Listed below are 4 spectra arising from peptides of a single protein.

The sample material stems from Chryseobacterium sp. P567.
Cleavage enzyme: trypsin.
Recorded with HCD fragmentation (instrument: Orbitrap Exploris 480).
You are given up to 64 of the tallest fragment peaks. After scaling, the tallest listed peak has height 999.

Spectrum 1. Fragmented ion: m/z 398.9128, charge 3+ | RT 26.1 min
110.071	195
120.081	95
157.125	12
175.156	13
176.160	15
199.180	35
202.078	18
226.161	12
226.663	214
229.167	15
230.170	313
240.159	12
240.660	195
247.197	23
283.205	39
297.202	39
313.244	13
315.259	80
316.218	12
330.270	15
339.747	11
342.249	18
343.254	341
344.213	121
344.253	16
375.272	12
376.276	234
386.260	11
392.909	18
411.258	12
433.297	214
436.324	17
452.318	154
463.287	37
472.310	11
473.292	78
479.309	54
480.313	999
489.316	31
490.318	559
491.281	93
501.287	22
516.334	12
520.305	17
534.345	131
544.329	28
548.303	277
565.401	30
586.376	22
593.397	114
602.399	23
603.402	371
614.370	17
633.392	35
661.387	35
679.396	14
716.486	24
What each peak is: y1 (376.276), y2 (433.297), y3 (534.345), b1 (344.213), b2 (491.281), b3 (548.303), b4 (661.387), y3-H2O (516.334), a1 (316.218), a2 (463.287), a3 (520.305), a4 (633.392), parent-H2O^3+ (392.909), F immonium (120.081), tag ion (230.170)
Interpretation: [TMT6plex]-NFGITGK[TMT6plex] (0.99)

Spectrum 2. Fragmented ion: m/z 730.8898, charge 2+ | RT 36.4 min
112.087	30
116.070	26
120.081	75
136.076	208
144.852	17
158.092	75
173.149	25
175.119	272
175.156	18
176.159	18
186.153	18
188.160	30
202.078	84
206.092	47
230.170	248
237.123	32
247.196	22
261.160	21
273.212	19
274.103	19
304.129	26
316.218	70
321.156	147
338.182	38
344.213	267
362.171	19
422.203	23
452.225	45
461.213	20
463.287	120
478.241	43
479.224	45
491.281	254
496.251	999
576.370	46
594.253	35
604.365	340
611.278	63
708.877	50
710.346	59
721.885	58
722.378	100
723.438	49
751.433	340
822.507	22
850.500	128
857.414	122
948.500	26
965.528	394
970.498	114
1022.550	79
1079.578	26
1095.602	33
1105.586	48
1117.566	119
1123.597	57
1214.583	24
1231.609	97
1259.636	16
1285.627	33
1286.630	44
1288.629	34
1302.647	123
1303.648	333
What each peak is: y1 (175.119), y2 (338.182), y4 (496.251), y5 (611.278), y6 (710.346), y7 (857.414), y8 (970.498), y9 (1117.566), b1 (344.213), b2 (491.281), b3 (604.365), b4 (751.433), b5 (850.500), b6 (965.528), b7 (1022.550), b8 (1123.597), y1-NH3 (158.092), y2-NH3 (321.156), y3-NH3 (422.203), y4-H2O (478.241), y4-NH3 (479.224), y5-NH3 (594.253), b6-NH3 (948.500), b8-H2O (1105.586), a1 (316.218), a2 (463.287), a3 (576.370), a4 (723.438), a5 (822.507), a8 (1095.602), parent-H2O^2+ (721.885), parent-NH3^2+ (722.378), int FL (261.160), int DGT (274.103), int FVD (362.171), R-NH3 immonium (112.087), F immonium (120.081), Y immonium (136.076), tag ion (230.170)
Interpretation: [TMT6plex]-NFLFVDGTYR (0.99)

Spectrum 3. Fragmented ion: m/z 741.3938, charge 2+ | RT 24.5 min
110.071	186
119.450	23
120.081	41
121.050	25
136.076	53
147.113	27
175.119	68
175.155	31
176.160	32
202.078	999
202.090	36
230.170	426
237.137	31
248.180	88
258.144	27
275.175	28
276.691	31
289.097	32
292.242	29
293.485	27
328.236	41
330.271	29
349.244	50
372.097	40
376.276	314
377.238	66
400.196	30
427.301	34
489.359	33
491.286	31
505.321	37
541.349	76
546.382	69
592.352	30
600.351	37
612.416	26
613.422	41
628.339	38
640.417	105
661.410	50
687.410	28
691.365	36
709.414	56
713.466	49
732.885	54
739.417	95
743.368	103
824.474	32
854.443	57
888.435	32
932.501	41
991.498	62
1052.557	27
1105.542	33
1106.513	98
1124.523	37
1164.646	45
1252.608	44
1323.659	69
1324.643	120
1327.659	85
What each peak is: y1 (376.276), y3 (592.352), y4 (739.417), y5 (854.443), y7 (1105.542), b1 (377.238), b2 (491.286), b3 (628.339), b4 (743.368), b6 (991.498), b7 (1106.513), a1 (349.244), a3 (600.351), parent-NH3^2+ (732.885), H immonium (110.071), F immonium (120.081), tag ion (230.170)
Interpretation: [TMT6plex]-FNHDFTDK[TMT6plex] (0.99)

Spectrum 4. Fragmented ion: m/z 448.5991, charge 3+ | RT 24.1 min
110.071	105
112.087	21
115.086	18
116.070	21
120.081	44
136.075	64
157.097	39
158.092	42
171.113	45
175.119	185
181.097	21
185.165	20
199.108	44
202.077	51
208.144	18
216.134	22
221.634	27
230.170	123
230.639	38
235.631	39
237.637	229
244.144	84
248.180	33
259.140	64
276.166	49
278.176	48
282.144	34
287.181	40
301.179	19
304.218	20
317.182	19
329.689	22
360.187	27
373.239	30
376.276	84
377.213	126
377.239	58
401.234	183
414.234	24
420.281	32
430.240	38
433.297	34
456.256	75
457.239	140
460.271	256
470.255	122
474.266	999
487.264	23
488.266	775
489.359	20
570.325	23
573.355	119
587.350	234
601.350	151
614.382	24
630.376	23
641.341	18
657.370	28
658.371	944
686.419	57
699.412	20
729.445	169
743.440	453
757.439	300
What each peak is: y1 (175.119), y2 (276.166), y3 (377.213), y4 (474.266), y4^2+ (237.637), y5 (587.350), y6 (686.419), y7 (743.440), b2 (401.234), b3 (488.266), b4 (601.350), b5 (658.371), b6 (757.439), y1-NH3 (158.092), y2-NH3 (259.140), y3-NH3 (360.187), y4-H2O (456.256), y4-NH3 (457.239), y5-NH3 (570.325), b3-H2O (470.255), b5-NH3 (641.341), a2 (373.239), a3 (460.271), a4 (573.355), a5 (630.376), a6 (729.445), int GV (157.097), int IG (171.113), int PT-H2O (181.097), int PT (199.108), R-NH3 immonium (112.087), tag ion (230.170)
Interpretation: [TMT6plex]-GNSIGVLPTTR (0.99)

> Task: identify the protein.
SusC/RagA family TonB-linked outer membrane protein (AOB46_06790, A0A0N0IX52, Chryseobacterium indologenes).

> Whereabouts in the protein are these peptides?
FNHDFTDK (324-331), NFGITGK (431-437), NFLFVDGTYR (563-572), GNSIGVLPTTR (962-972).

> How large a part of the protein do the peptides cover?
36 of its 982 residues (4%).